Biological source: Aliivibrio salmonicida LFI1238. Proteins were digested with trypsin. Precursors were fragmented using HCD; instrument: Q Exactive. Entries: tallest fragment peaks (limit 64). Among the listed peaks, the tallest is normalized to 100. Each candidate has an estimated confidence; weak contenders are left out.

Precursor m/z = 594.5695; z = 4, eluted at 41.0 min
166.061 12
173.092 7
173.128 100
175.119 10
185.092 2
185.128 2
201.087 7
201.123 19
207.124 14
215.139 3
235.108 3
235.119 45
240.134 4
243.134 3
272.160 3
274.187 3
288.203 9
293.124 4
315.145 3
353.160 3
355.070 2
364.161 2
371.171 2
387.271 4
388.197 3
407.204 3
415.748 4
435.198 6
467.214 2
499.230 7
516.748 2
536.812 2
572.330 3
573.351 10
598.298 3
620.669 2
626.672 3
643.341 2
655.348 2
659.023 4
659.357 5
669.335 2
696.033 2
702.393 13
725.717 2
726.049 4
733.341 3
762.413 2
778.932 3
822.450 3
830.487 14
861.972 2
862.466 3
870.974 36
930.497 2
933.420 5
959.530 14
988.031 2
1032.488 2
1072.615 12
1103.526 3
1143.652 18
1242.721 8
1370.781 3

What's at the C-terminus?
Arginine [R].

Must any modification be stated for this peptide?
None.

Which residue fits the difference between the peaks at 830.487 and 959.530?
It works out to 129.043, which fits glutamate (E) (residue mass 129.043).

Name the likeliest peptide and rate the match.
SLAEPHPSWQVALEKEWLVR
Match confidence: near certain

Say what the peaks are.
173.128 is a2+, 235.119 is internal-PH, 870.974 is y14++, 201.123 is b2+, 1143.652 is y9+, 830.487 is y6+, 207.124 is internal-PH-CO, 959.530 is y7+, 702.393 is y5+, 1072.615 is y8+, 573.351 is y4+, 175.119 is y1+, 1242.721 is y10+, 201.087 is internal-AE, 499.230 is internal-PSWQ, 173.092 is internal-AE-CO, 435.198 is internal-AEPH, 659.357 is y16+++ 13C, 415.748 is y6++, 659.023 is y16+++, 387.271 is y3+, 726.049 is y18+++ 13C, 598.298 is internal-PSWQV, 572.330 is y9++, 733.341 is internal-PHPSWQ, 272.160 is b3+, 274.187 is y2+, 626.672 is y15+++, 862.466 is y14-NH3++, 243.134 is internal-LE, 215.139 is internal-LE-CO, 353.160 is internal-PSW-H2O, 1370.781 is y11+, 822.450 is y13++, 315.145 is internal-WQ, 778.932 is y12++, 988.031 is y16++, 185.128 is internal-LA, 725.717 is y18+++, 669.335 is internal-PSWQVA, 371.171 is internal-PSW, 536.812 is y8++, 861.972 is y14-H2O++, 185.092 is internal-PS, 930.497 is y15-H2O++, 364.161 is internal-EPH

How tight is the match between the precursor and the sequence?
The expected m/z is 594.5681, making the error +2.3 ppm.